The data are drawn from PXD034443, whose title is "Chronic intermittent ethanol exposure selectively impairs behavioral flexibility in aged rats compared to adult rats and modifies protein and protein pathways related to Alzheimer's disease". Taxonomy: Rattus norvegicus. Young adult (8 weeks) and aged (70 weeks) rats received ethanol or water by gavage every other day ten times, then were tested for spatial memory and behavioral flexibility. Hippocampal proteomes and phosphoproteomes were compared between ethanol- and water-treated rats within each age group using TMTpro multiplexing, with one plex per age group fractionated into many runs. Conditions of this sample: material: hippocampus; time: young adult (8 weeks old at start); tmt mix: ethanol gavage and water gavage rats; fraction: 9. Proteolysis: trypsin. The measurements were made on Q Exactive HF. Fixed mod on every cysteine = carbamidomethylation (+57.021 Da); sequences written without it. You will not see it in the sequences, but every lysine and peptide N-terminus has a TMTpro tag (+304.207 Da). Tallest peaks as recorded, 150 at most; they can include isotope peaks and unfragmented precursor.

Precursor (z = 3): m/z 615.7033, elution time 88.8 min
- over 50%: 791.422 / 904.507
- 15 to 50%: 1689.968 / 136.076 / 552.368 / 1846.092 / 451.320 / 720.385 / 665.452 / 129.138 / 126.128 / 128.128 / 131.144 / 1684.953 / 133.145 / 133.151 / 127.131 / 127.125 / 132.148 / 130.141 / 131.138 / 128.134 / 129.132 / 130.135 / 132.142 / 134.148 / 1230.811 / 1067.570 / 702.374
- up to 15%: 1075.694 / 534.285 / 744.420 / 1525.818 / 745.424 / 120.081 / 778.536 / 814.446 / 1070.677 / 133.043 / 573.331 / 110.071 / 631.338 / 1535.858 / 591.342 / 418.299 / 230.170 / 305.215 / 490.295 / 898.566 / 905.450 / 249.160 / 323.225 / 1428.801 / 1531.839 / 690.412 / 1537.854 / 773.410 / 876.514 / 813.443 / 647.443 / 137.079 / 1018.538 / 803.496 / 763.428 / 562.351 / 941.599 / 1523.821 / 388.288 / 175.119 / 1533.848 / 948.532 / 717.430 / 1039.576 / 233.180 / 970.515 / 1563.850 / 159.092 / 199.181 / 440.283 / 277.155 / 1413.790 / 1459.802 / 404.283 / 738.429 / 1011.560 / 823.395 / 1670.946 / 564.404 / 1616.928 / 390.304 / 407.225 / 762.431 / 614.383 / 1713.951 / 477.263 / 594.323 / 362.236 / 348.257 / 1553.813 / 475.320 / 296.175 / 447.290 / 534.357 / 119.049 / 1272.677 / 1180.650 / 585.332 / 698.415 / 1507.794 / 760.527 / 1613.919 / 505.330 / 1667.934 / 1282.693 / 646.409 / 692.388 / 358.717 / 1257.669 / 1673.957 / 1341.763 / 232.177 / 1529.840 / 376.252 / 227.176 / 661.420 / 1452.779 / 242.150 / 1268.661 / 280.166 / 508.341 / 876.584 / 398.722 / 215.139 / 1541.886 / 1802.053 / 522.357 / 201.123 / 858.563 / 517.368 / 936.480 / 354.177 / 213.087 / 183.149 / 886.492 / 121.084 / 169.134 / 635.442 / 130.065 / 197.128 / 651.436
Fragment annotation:
ion	m/z
y1	451.320
y2	552.368
y3	665.452
y4	778.536
y5	941.599
b1	362.236
b2	490.295
b3	591.342
b4	720.385
b5	791.422
b6	904.507
b7	1067.570
b8	1180.650
y2-H2O	534.357
y3-H2O	647.443
y4-H2O	760.527
b3-H2O	573.331
b4-H2O	702.374
b5-H2O	773.410
b6-H2O	886.492
a4	692.388
a5	763.428
a6	876.514
a7	1039.576
LT-H2O internal	197.128
IL-CO internal	199.181
LT internal	215.139
IL internal	227.176
LY-CO internal	249.160
LY internal	277.155
imm Y	136.076
cleaved tag	305.215
reporter ion	126.128
reporter ion	127.125
reporter ion	127.131
reporter ion	128.128
reporter ion	128.134
reporter ion	129.132
reporter ion	129.138
reporter ion	130.135
reporter ion	130.141
reporter ion	131.138
reporter ion	131.144
reporter ion	132.142
reporter ion	132.148
reporter ion	133.145
reporter ion	133.151
reporter ion	134.148
imm Y M+1	137.079
Peptide: GQTEALYILTK
Est. probability: 0.99
Mods: only the fixed ones
Molecular formula: C72[13C]14H143N15[15N]4O24
Calculated monoisotopic mass: 1844.0904 Da
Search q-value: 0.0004
From protein: BBSome complex member BBS5 (Bbs5, A0ABK0L514)
Location: 90-100
Species: Rattus norvegicus